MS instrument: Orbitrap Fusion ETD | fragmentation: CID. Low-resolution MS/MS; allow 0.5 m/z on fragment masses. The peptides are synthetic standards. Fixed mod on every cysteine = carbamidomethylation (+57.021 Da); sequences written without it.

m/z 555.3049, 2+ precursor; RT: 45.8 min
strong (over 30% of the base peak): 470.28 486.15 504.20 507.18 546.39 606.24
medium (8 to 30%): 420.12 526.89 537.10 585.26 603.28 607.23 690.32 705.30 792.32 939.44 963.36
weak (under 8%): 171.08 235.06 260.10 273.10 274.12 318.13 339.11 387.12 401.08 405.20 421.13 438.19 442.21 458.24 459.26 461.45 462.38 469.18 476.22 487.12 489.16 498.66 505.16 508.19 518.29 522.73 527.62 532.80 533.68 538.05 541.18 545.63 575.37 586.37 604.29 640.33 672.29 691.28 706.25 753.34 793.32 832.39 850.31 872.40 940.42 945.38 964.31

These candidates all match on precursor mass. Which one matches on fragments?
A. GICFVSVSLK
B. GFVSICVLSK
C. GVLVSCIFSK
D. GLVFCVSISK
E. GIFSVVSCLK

E.

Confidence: 99%
Peak labels:
171.08 b2+
260.10 y2+
318.13 b3+
387.12 b4-H2O+
405.20 b4+
420.12 y3+
421.13 y3+ isotope
470.28 y8++
476.22 a5+
486.15 b5-H2O+
487.12 b5-H2O+ isotope
504.20 b5+
505.16 b5+ isotope
507.18 y4+
508.19 y4+ isotope
526.89 y9++
546.39 prec-H2O++
585.26 b6-H2O+
586.37 b6-H2O+ isotope
603.28 b6+
604.29 b6+ isotope
606.24 y5+
607.23 y5+ isotope
672.29 b7-H2O+
690.32 b7+
691.28 b7+ isotope
705.30 y6+
706.25 y6+ isotope
792.32 y7+
793.32 y7+ isotope
832.39 b8-H2O+
850.31 b8+
939.44 y8+
940.42 y8+ isotope
945.38 b9-H2O+
963.36 b9+
964.31 b9+ isotope